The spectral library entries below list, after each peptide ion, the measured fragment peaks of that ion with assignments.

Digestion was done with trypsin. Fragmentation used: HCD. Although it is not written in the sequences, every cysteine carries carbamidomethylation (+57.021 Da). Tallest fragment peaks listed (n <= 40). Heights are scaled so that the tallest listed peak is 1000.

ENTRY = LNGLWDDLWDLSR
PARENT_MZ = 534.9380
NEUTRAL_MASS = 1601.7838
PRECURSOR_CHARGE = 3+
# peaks
120.08/303
130.06/91
132.08/73
143.12/62
149.05/78
158.09/62 <y1-NH3>
159.09/645 <immonium W>
167.06/400
168.06/59
170.06/117
173.13/121
175.12/167 <y1>
197.13/73
201.12/158
221.08/76
225.04/479
227.04/133
228.13/104 <b2>
229.12/73
239.10/1000
241.09/273
245.13/73 <y2-NH3>
262.15/81 <y2>
285.09/82
285.16/209 <b3>
295.10/95
299.06/382
301.06/130
330.16/124 <y5-NH3++>
353.22/84
370.13/79
375.24/396 <y3>
400.12/71
417.14/100 <WDD internal>
490.26/640 <y4>
515.67/59
565.28/151
676.34/508 <y5>
769.39/63
1205.58/78
Est. probability: 99%

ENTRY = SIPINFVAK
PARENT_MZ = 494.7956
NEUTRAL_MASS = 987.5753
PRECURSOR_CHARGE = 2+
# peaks
70.07/1000 <immonium P>
72.08/365 <immonium V>
74.06/92
84.08/132 <immonium K-NH3>
86.10/802 <immonium L/I>
87.06/66 <immonium N>
88.04/159
110.07/144
120.08/366 <immonium F>
128.11/46
129.10/149 <y1-H2O>
130.09/105 <y1-NH3>
136.08/50
147.11/164 <y1>
169.10/38
173.13/771 <a2>
175.12/40
183.15/257 <IP-CO internal>
185.16/191
191.12/57
201.12/128 <b2>
211.14/85 <IP internal>
213.16/59
218.15/147 <y2>
219.11/47
235.12/58
262.12/44 <NF internal>
263.14/45
285.14/56
325.19/93 <PIN internal>
338.67/48
361.19/55 <NFV internal>
394.74/272 <y7++>
444.26/44
472.26/97 <PINF internal>
571.32/43 <PINFV internal>
578.33/170 <y5>
579.29/55
691.41/100 <y6>
788.47/141 <y7>
Est. probability: 99%

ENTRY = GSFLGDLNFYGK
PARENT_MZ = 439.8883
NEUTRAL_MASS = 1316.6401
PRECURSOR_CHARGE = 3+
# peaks
91.05/31
99.06/75
103.05/35
117.07/94 <a2>
120.08/1000 <immonium F>
127.05/40 <b2-H2O>
129.10/174 <y1-H2O>
130.07/21
130.09/65 <y1-NH3>
136.08/221 <immonium Y>
143.12/20 <LG-CO internal>
145.06/60 <b2>
147.11/118 <y1>
171.11/22 <LG internal>
183.11/21
186.12/61 <y2-H2O>
201.12/49
204.13/324 <y2>
207.11/36
217.10/24
228.13/50 <LN internal>
233.17/124 <FL-CO internal>
234.12/45 <NF-CO internal>
245.09/24
261.16/51 <FL internal>
262.12/47 <NF internal>
274.12/159 <b3-H2O>
283.14/42
286.14/57 <LGD internal>
292.13/69 <b3>
367.20/179 <y3>
395.67/23
433.21/37 <FLGD internal>
514.27/106 <y4>
559.25/30 <b6-H2O>
611.28/87 <y5-NH3>
628.31/73 <y5>
724.37/21 <y6-NH3>
896.41/23 <y8-NH3>
913.43/20 <y8>
Est. probability: 99%

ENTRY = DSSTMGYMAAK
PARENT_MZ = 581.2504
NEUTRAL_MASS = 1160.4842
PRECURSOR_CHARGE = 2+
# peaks
84.08/163 <immonium K-NH3>
88.04/127 <a1>
104.05/225 <immonium M>
110.07/151
120.08/1000
129.10/210 <y1-H2O>
130.05/255
130.09/142 <y1-NH3>
136.08/345 <immonium Y>
147.11/300 <y1>
157.06/130
159.08/184
175.07/674 <a2>
185.06/273 <b2-H2O>
203.07/368 <b2>
218.15/291 <y2>
254.08/178
261.16/104
266.16/107
272.09/243 <b3-H2O>
283.14/220
284.17/256
289.19/306 <y3>
311.14/109
320.12/339
352.13/218 <MGY internal>
355.13/142
373.14/161 <b4-H2O>
420.23/213 <y4>
423.17/112 <GYMA internal>
435.20/176
453.21/132
455.19/105
563.30/123
640.31/613 <y6>
680.37/191
771.35/375 <y7>
843.44/107
872.40/168 <y8>
959.44/141 <y9>
Est. probability: 99%

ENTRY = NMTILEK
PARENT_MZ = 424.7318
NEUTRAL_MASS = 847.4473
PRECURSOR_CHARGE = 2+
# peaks
70.07/135
72.08/258
74.06/86 <immonium T>
84.05/122 <immonium E-H2O>
84.08/194 <immonium K-NH3>
86.10/1000 <immonium L/I>
87.06/200 <a1>
88.04/197
102.06/67 <immonium E>
104.05/171 <immonium M>
110.07/173
120.08/102
129.10/218 <y1-H2O>
130.09/144 <y1-NH3>
136.08/247
147.11/292 <y1>
153.07/116
159.06/55
170.09/389
175.12/119
182.13/48
183.11/67
185.17/50
187.14/88 <TI-CO internal>
200.14/50
215.14/143 <TI internal>
218.10/193 <a2>
229.06/54 <b2-NH3>
246.09/57 <b2>
258.15/166 <y2-H2O>
276.16/189 <y2>
313.09/123
356.16/56
389.24/246 <y3>
407.70/57
437.21/51
502.32/147 <y4>
603.37/213 <y5>
623.32/77
686.40/54
Est. probability: 99%

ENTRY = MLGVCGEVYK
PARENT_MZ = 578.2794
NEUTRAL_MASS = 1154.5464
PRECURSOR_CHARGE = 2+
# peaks
84.05/81 <immonium E-H2O>
84.08/82 <immonium K-NH3>
86.10/386 <immonium L/I>
101.07/59
102.06/60 <immonium E>
104.05/399 <immonium M>
120.08/113
129.10/172 <y1-H2O>
130.09/55 <y1-NH3>
133.04/67 <immonium C(cam)>
136.08/131 <immonium Y>
140.07/42
143.12/54
147.11/107 <y1>
171.15/43
172.12/354
175.12/95
185.09/41
203.10/244
215.14/53
217.14/1000 <a2>
218.06/43 <CG internal>
231.10/160
245.13/205 <b2>
302.15/166 <b3>
310.18/125 <y2>
347.10/143 <CGE internal>
409.24/70 <y3>
446.17/80 <VCGE internal>
503.19/63
538.30/89
595.31/84 <y5>
653.33/109
746.39/57
755.34/243 <y6>
823.43/80
854.41/50 <y7>
911.43/388 <y8>
924.48/154
1024.51/57 <y9>
Est. probability: 99%